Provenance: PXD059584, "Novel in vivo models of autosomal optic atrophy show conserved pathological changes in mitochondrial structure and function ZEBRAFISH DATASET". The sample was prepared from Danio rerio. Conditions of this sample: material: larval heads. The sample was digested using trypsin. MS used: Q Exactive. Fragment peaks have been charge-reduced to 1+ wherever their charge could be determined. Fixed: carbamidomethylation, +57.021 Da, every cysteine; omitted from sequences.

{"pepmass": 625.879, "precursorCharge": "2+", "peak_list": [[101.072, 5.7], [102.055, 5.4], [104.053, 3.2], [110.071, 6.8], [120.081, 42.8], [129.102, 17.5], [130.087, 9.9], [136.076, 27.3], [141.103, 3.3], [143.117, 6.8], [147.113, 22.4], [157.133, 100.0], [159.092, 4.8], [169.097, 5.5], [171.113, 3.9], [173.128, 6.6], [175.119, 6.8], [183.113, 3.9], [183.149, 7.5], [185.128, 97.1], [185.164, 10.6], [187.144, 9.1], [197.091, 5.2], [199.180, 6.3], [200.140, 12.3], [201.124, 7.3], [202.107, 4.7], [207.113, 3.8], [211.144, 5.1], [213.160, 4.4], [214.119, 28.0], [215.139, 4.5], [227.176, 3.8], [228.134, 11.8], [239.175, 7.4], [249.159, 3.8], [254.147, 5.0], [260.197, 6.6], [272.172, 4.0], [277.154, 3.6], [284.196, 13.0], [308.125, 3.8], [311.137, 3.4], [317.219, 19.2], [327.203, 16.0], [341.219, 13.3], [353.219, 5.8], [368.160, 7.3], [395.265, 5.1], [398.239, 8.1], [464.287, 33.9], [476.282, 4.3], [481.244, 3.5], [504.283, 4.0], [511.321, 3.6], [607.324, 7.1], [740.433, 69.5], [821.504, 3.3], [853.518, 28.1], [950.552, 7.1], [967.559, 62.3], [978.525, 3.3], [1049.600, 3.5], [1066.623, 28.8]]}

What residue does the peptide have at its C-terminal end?
Lysine, written K.

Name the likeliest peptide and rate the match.
1. ALVNIIYFGLK [99%]

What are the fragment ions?
120.081 [immonium F] | 129.102 [y1-H2O] | 130.087 [y1-NH3] | 136.076 [immonium Y] | 143.117 [internal GL-CO] | 147.113 [y1] | 157.133 [a2] | 171.113 [internal GL] | 185.128 [b2] | 185.164 [internal LV-CO] | 199.180 [internal II-CO] | 200.140 [internal NI-CO] | 213.160 [internal LV] | 214.119 [internal VN] | 227.176 [internal II] | 228.134 [internal NI] | 249.159 [internal IY-CO] | 260.197 [y2] | 277.154 [internal IY] | 284.196 [b3] | 311.137 [internal YF] | 317.219 [y3] | 327.203 [internal LVN] | 341.219 [internal NII] | 368.160 [internal YFG] | 398.239 [b4] | 464.287 [y4] | 481.244 [internal IYFG] | 504.283 [internal NIIY] | 511.321 [b5] | 740.433 [y6] | 853.518 [y7] | 967.559 [y8] | 1049.600 [y9-NH3] | 1066.623 [y9]

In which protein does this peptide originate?
ATP synthase subunit gamma (atp5f1c, A0A8M1P526), residues 228 to 238.

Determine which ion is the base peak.
The peak at m/z 157.133 comes from a2, that is, the first 2 residues (AL), charge 1+, minus CO.

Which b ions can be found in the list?
b2, b3, b4 and b5.

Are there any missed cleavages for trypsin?
Missed sites: 0.